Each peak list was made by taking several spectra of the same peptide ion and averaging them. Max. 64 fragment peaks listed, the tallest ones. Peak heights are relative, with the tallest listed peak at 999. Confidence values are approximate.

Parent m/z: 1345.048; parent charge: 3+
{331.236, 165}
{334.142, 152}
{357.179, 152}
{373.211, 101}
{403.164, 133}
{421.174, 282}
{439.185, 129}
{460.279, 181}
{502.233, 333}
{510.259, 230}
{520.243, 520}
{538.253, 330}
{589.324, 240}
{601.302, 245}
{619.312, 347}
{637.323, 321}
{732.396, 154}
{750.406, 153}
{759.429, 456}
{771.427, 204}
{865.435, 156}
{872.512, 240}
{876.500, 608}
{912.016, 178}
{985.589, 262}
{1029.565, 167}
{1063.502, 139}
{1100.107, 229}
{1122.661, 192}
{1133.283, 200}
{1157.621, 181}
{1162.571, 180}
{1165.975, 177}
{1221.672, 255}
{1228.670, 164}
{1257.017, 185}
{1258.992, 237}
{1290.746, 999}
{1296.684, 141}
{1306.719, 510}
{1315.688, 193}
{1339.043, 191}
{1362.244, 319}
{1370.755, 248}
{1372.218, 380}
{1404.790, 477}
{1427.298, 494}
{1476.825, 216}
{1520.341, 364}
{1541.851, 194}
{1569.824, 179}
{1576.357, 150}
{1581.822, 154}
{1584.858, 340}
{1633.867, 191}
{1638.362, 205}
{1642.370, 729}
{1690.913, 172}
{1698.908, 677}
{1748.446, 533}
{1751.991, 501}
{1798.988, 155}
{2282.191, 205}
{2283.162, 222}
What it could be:
* YTSSVVIDESVIQGIKDAASFAPLHNPAHLIGIEEALK, probability 0.99
Modified residues: none
Calculated monoisotopic mass: 4032.1208 Da
Explained intensity: 81%
Cleavages seen: 26 of 37
From protein: Acetate kinase (ackA, P0A6A3)
Protein positions: 99-136
Species: Escherichia coli
Order taken from the database: Y1-T2, G14-I15, A18-F21, P23-L24, P27-A28, G32-I33, A36-K38
Annotation: 331.236 is y3 +ALK, 460.279 is y4 +E, 589.324 is y5 +E, 759.429 is y7 +GI, 872.512 is y8 +I, 985.589 is y9 +L, 1122.661 is y10 +H, 1290.746 is y12 +PA, 1404.790 is y13 +N, 1541.851 is y14 +H, 771.427 is y14++, 1751.991 is y16 +PL, 876.500 is y16++, 912.016 is y17++ +A, 1100.107 is y21++, 1157.621 is y22++ +D, 1221.672 is y23++ +K, 1306.719 is y25++ +GI, 1370.755 is y26++ +Q, 1427.298 is y27++ +I, 1476.825 is y28++ +V, 1520.341 is y29++ +S, 1584.858 is y30++ +E, 1642.370 is y31++ +D, 1698.908 is y32++ +I, 1748.446 is y33++ +V, 1257.017 is y36+++ +SSV, 439.185 is b4, 538.253 is b5 +V, 637.323 is b6 +V, 750.406 is b7 +I, 865.435 is b8 +D, 1372.218 is b26++, 1362.244 is y26-NH3++, 1576.357 is y30-NH3++, 1633.867 is y31-NH3++, 334.142 is b3-H2O, 421.174 is b4-H2O, 520.243 is b5-H2O, 619.312 is b6-H2O, 732.396 is b7-H2O, 1063.502 is b10-H2O, 1162.571 is b11-H2O, 510.259 is a5, 1339.043 is parent-H2O+++, 373.211 is internal SSVV

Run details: The sample was taken from Escherichia coli. The technique used to fragment the peptides was HCD.